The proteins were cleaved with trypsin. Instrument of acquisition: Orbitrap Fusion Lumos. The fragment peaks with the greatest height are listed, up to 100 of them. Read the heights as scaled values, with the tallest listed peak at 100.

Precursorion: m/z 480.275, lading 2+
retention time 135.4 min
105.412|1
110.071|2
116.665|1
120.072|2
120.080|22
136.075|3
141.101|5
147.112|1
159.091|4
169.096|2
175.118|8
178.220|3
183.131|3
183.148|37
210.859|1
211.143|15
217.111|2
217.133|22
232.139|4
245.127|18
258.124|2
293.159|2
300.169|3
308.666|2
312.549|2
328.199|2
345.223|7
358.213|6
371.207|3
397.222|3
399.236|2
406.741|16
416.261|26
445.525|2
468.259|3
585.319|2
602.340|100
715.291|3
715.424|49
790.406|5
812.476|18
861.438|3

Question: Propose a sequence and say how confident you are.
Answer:
1. FPIWALGR (0.99)

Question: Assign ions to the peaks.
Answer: 175.118 y(1), 232.139 y(2), 345.223 y(3), 416.261 y(4), 602.340 y(5), 715.424 y(6), 812.476 y(7), 406.741 y(7)++, 245.127 b(2), 358.213 b(3), 328.199 y(3)-NH3, 399.236 y(4)-NH3, 585.319 y(5)-NH3, 293.159 y(5)-NH3++, 217.133 a(2), 183.148 int(PI-CO), 211.143 int(PI), 258.124 int(WA), 300.169 int(IW), 371.207 int(IWA), 397.222 int(PIW), 468.259 int(PIWA), 120.080 imm. F, 159.091 imm. W

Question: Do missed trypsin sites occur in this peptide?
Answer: Count: 0.